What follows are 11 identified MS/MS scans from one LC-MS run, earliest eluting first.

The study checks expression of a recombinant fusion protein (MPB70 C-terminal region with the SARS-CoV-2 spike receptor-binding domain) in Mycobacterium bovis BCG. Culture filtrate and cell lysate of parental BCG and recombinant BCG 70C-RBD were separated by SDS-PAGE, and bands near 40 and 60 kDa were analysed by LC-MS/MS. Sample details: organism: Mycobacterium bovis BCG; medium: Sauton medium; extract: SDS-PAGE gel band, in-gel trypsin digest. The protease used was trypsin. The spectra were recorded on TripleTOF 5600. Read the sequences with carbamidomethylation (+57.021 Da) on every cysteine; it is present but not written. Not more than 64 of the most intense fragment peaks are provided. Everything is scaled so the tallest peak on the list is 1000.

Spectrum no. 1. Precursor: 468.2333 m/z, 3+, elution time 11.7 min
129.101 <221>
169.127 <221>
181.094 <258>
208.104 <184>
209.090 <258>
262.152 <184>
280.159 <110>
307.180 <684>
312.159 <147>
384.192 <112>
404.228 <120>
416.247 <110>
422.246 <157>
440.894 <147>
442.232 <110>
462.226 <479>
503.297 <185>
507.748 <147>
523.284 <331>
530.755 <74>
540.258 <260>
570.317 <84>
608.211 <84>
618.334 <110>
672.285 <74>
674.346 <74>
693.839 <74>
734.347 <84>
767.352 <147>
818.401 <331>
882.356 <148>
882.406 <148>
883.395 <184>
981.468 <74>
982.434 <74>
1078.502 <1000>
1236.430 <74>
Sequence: QPVPVDDETM(ox)KK
Estimated confidence: 0.90
Marked peaks: 129.101 = y1-H2O | 209.090 = b2-NH3 | 262.152 = y4++ | 307.180 = b3-H2O | 312.159 = int(PVD) | 404.228 = b4-H2O | 422.246 = b4 | 462.226 = p-H2O+++ | 503.297 = b5-H2O | 523.284 = y4 | 530.755 = y9-H2O++ | 618.334 = b6-H2O | 734.347 = b7-NH3 | 767.352 = y6 | 981.468 = b9 | 1078.502 = y9

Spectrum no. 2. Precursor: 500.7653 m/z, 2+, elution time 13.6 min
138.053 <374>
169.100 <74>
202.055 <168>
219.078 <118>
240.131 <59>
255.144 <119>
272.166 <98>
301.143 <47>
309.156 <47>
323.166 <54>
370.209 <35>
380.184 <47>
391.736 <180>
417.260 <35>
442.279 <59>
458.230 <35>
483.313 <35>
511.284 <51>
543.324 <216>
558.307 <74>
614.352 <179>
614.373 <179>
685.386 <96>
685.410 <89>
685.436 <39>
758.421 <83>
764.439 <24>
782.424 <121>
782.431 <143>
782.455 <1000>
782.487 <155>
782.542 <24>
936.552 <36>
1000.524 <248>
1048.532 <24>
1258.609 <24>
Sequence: AM(ox)PAATGIPR
Estimated confidence: 0.99
Marked peaks: 219.078 = b2 | 255.144 = y2-NH3 | 272.166 = y2 | 391.736 = y8++ | 442.279 = y4 | 543.324 = y5 | 614.352 = y6 | 685.410 = y7 | 764.439 = y8-H2O | 782.455 = y8 | 1000.524 = p

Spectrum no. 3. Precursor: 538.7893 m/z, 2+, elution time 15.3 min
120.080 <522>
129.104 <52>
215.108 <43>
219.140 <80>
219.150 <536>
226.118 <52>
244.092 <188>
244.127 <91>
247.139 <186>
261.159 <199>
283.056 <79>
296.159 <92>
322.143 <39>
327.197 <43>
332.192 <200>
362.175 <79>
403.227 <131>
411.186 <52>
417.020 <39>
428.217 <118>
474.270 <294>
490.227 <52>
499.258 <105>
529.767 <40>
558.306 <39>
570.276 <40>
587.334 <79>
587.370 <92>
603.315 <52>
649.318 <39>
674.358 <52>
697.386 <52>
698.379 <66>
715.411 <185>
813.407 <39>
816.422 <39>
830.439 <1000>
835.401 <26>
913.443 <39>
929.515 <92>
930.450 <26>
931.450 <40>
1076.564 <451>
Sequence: FVDQIAAANK
Estimated confidence: 0.99
Marked peaks: 120.080 = Imm-F | 129.104 = y1-H2O | 219.150 = a2 | 244.092 = int(DQ) | 244.127 = y2-NH3 | 247.139 = b2 | 261.159 = y2 | 332.192 = y3 | 362.175 = b3 | 403.227 = y4 | 428.217 = int(DQIA) | 474.270 = y5 | 490.227 = b4 | 603.315 = b5 | 674.358 = b6 | 698.379 = y7-NH3 | 715.411 = y7 | 813.407 = y8-NH3 | 816.422 = b8 | 830.439 = y8 | 913.443 = b9-NH3 | 929.515 = y9 | 930.450 = b9

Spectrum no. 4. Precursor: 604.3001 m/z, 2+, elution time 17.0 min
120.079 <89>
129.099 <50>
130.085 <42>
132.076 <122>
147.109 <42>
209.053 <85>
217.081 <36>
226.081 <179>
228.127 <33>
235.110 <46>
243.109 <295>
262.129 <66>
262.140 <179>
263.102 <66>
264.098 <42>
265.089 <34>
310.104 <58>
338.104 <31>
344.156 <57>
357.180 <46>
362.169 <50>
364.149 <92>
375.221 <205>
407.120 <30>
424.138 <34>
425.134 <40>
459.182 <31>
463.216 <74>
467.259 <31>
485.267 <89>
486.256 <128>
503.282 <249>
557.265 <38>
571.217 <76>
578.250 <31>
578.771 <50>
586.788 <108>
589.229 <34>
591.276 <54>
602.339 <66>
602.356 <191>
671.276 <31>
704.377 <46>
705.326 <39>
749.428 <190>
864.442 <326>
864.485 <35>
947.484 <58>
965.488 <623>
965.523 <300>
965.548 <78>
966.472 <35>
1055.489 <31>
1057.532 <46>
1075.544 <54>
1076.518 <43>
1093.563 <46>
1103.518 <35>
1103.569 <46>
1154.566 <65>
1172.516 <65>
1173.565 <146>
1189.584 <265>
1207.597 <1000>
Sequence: NQTDFVQIDK
Estimated confidence: 0.99
Marked peaks: 120.079 = Imm-F | 130.085 = y1-NH3 | 217.081 = int(TD) | 226.081 = b2-NH3 | 235.110 = int(DF-CO) | 243.109 = b2 | 262.140 = y2 | 263.102 = int(DF) | 344.156 = b3 | 362.169 = int(DFV) | 364.149 = int(TDF) | 375.221 = y3 | 459.182 = b4 | 463.216 = int(TDFV) | 485.267 = y4-H2O | 486.256 = y4-NH3 | 503.282 = y4 | 589.229 = b5-NH3 | 602.356 = y5 | 705.326 = b6 | 749.428 = y6 | 864.442 = y7 | 947.484 = y8-H2O | 965.488 = y8 | 1075.544 = y9-H2O | 1076.518 = y9-NH3 | 1093.563 = y9 | 1207.597 = p

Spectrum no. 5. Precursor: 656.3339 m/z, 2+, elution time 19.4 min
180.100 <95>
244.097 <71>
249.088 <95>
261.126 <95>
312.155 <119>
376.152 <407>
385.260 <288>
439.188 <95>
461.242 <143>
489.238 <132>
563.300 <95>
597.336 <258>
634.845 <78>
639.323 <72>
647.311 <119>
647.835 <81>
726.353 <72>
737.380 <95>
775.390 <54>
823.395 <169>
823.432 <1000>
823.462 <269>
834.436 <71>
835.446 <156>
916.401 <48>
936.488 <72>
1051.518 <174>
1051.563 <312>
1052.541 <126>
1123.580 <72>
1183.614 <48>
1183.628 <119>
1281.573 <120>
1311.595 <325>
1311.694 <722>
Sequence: LM(ox)DLPEPDLPR
Estimated confidence: 0.99
Marked peaks: 261.126 = b2 | 312.155 = b3-CH4SO | 376.152 = b3 | 385.260 = y3 | 461.242 = a4 | 489.238 = b4 | 597.336 = y5 | 823.432 = y7

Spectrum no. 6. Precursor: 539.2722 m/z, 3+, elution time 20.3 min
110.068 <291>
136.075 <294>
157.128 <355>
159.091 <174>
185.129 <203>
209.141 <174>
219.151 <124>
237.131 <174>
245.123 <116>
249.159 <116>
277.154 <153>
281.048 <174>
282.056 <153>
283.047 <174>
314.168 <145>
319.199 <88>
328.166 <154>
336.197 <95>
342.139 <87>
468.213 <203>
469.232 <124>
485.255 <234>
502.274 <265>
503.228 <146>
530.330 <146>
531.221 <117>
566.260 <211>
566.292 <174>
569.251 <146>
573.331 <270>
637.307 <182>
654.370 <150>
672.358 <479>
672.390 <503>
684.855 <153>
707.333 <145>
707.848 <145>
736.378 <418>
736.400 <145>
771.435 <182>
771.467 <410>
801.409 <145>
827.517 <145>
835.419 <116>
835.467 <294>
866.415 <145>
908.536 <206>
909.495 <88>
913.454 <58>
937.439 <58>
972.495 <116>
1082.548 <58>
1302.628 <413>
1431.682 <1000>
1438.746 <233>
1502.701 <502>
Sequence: LAESGWHVVAPFM(ox)R
Estimated confidence: 0.98
Marked peaks: 110.068 = Imm-H | 159.091 = Imm-W | 185.129 = b2 | 314.168 = b3 | 469.232 = y3 | 502.274 = y4-CH4SO | 566.260 = y4 | 637.307 = y5 | 707.333 = y12-H2O++ | 736.378 = y6 | 972.495 = y8 | 1302.628 = y11 | 1431.682 = y12 | 1502.701 = y13

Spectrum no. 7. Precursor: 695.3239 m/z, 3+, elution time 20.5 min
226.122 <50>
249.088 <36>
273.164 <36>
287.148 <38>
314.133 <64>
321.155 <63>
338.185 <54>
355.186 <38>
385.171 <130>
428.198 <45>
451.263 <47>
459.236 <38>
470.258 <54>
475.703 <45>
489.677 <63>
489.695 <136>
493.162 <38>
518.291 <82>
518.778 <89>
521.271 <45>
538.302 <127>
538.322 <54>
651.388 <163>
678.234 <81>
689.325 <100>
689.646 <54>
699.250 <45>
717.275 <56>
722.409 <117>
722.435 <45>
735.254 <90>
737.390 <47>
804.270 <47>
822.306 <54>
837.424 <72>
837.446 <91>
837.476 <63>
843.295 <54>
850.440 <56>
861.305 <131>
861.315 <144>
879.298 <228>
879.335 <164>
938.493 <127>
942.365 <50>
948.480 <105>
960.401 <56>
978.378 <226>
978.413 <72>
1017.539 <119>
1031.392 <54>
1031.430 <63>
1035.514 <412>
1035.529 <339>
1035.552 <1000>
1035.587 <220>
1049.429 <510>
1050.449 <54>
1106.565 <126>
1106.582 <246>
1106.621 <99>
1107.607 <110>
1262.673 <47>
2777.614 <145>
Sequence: TM(ox)QDGEGSGVAPTDALSLYR
Estimated confidence: 0.99
Marked peaks: 249.088 = b2 | 314.133 = int(PTD) | 321.155 = y2-NH3 | 338.185 = y2 | 385.171 = int(APTD) | 451.263 = y3 | 521.271 = y4-NH3 | 538.302 = y4 | 651.388 = y5 | 678.234 = b6 | 689.325 = p-H2O+++ | 689.646 = p-NH3+++ | 722.409 = y6 | 735.254 = b7 | 804.270 = b8-H2O | 822.306 = b8 | 837.446 = y7 | 861.305 = b9-H2O | 879.298 = b9 | 938.493 = y8 | 978.378 = b10 | 1017.539 = y9-H2O | 1031.392 = b11-H2O | 1035.552 = y9 | 1049.429 = b11 | 1106.582 = y10 | 1262.673 = y12

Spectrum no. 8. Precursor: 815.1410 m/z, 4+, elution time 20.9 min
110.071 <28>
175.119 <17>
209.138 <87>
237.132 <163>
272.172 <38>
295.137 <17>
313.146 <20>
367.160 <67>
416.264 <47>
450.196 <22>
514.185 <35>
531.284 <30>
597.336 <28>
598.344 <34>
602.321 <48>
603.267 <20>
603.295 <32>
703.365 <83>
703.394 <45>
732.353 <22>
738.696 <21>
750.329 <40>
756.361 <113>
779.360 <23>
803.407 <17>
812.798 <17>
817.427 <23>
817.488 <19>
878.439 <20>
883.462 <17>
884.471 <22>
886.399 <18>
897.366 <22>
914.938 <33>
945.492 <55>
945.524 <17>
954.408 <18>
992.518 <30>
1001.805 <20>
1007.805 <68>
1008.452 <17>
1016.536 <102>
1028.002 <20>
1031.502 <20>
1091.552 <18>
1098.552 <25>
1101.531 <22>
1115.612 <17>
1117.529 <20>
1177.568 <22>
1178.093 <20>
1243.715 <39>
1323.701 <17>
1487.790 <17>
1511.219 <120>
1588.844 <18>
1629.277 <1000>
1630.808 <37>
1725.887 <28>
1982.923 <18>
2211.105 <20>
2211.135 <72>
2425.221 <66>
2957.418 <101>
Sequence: HVPPGDM(ox)PGGTAAADAAHTEDKVAELTADLQR
Estimated confidence: 0.99
Marked peaks: 110.071 = Imm-H | 175.119 = y1 | 209.138 = a2 | 237.132 = b2 | 367.160 = int(PPGD) | 416.264 = y3 | 531.284 = y4 | 602.321 = y5 | 603.295 = b6 | 703.365 = y6 | 750.329 = b7 | 886.399 = b9-H2O | 945.492 = y8 | 1007.805 = y30+++ | 1016.536 = y9 | 1098.552 = y21++ | 1115.612 = y10 | 1177.568 = y23++ | 1243.715 = y11 | 1487.790 = y13 | 1511.219 = y30++ | 1588.844 = y14 | 1629.277 = p++ | 1725.887 = y15 | 2957.418 = y30-CH4SO

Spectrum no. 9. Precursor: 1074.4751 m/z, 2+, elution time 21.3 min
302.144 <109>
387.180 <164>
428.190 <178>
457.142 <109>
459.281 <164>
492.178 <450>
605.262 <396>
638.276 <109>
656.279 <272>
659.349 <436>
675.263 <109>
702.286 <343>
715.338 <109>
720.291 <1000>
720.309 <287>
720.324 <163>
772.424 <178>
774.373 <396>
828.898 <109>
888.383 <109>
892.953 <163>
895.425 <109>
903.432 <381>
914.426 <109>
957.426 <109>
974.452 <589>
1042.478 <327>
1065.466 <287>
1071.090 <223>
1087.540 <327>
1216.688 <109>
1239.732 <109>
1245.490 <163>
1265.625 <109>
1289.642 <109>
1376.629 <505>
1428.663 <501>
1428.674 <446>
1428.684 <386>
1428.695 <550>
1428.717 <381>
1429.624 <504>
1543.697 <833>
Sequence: M(ox)ASGELDPDELAEDEANGLR
Estimated confidence: 0.90
Marked peaks: 492.178 = b5 | 605.262 = b6 | 659.349 = y6 | 702.286 = b7-H2O | 720.291 = b7 | 774.373 = y7 | 828.898 = y15++ | 957.426 = y9-NH3 | 974.452 = y9 | 1042.478 = p-CH4SO++ | 1065.466 = p-H2O++ | 1087.540 = y10 | 1428.663 = y13 | 1543.697 = y14

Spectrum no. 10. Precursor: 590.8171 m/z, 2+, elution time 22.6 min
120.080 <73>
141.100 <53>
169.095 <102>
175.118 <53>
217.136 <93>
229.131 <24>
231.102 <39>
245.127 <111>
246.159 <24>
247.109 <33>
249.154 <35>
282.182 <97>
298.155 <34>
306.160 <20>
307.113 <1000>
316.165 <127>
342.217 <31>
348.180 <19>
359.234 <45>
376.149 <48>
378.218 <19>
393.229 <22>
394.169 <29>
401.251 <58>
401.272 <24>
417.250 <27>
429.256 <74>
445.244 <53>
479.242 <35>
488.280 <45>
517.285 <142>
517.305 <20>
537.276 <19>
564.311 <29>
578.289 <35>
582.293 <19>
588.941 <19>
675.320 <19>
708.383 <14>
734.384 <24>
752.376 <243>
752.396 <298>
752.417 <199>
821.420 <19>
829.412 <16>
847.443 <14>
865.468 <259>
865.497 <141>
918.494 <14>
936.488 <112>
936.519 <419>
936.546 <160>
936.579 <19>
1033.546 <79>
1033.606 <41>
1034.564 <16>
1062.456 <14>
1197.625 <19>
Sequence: FPALYTELAR
Estimated confidence: 0.90
Marked peaks: 120.080 = Imm-F | 175.118 = y1 | 217.136 = a2 | 229.131 = y2-NH3 | 245.127 = b2 | 246.159 = y2 | 282.182 = int(PAL) | 298.155 = b3-H2O | 316.165 = b3 | 342.217 = y3-NH3 | 359.234 = y3 | 401.251 = a4 | 429.256 = b4 | 445.244 = int(PALY) | 488.280 = y4 | 517.285 = y9++ | 734.384 = y6-H2O | 752.396 = y6 | 865.468 = y7 | 918.494 = y8-H2O | 936.519 = y8

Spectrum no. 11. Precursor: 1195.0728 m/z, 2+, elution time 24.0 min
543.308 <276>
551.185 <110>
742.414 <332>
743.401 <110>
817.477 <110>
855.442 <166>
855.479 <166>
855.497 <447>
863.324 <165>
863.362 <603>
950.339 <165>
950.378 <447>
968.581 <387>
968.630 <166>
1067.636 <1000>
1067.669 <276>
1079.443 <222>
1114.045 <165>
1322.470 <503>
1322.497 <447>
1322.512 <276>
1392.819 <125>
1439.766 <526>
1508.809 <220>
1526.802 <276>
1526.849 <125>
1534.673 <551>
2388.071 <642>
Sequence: ITGSALQALLVDQESPQSDGESSG
Estimated confidence: 0.90
Marked peaks: 543.308 = b6 | 551.185 = y6 | 742.414 = b8 | 855.497 = b9 | 863.324 = y9 | 950.378 = y10 | 968.581 = b10 | 1067.636 = b11 | 1322.497 = y13 | 1439.766 = b14 | 1508.809 = b15-H2O | 1526.802 = b15 | 1534.673 = y15